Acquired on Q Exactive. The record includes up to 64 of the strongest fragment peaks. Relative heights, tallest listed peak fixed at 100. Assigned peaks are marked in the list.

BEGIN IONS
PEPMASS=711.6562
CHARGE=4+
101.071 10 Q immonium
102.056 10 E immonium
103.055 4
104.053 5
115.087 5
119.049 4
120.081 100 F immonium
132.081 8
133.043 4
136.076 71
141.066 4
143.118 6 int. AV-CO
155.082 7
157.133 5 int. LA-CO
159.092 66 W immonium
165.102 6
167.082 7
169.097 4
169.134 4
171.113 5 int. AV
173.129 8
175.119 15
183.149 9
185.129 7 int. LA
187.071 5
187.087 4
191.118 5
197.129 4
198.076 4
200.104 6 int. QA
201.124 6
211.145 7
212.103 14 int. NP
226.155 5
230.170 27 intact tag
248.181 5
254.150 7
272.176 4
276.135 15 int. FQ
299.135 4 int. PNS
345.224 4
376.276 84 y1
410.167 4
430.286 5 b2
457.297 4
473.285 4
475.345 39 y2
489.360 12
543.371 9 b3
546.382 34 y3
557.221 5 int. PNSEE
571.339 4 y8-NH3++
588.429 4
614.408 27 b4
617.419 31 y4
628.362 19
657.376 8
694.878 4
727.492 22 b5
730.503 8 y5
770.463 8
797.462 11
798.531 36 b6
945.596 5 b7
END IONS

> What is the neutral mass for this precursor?
2842.596 Da, from (m/z − 1.00728) × 4.

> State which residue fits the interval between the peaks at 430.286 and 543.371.
The gap comes to 113.085. The residue that fits is leucine or isoleucine (L/I), residue mass 113.084.

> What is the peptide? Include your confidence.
{"[TMT6plex]-SILALAFQANPNSEEIWLAAVK[TMT6plex]": "99%"}

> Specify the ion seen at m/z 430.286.
At m/z 430.286: b2, corresponding to the first 2 residues (SI), charge 1+.